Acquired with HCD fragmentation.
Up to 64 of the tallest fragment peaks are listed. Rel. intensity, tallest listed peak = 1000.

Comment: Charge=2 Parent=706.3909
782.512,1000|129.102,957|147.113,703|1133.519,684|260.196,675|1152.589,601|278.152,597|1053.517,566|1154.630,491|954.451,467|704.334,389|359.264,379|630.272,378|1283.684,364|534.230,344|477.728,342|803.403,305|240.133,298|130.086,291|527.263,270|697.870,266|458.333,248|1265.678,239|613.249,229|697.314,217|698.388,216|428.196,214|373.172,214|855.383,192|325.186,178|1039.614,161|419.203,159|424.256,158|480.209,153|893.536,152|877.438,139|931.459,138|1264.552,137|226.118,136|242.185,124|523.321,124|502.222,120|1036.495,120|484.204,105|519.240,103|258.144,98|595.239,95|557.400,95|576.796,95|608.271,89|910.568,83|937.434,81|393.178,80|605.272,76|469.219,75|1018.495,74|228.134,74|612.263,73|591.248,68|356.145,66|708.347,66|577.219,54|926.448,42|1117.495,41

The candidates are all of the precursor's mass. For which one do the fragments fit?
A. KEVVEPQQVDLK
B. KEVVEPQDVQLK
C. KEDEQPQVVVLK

(C)
How many b and y ions match? 8 for A, 8 for B and 22 for C.

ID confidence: very high, 99%
Assigned peaks:
  129.102 y(1)-H2O
  130.086 y(1)-NH3
  147.113 y(1)
  226.118 QP internal
  228.134 QV internal
  240.133 b(2)-H2O
  242.185 y(2)-H2O
  258.144 b(2)
  260.196 y(2)
  325.186 PQV internal
  356.145 b(3)-NH3
  359.264 y(3)
  373.172 b(3)
  424.256 PQVV internal
  428.196 b(7)^2
  458.333 y(4)
  469.219 b(8)-NH3^2
  477.728 b(8)^2
  484.204 b(4)-H2O
  523.321 PQVVV internal
  527.263 b(9)^2
  557.400 y(5)
  576.796 b(10)^2
  612.263 b(5)-H2O
  613.249 b(5)-NH3
  630.272 b(5)
  782.512 y(7)
  855.383 b(7)
  893.536 y(8)-NH3
  910.568 y(8)
  937.434 b(8)-NH3
  954.451 b(8)
  1036.495 b(9)-NH3
  1039.614 y(9)
  1053.517 b(9)
  1152.589 b(10)
  1154.630 y(10)
  1265.678 b(11)
  1283.684 y(11)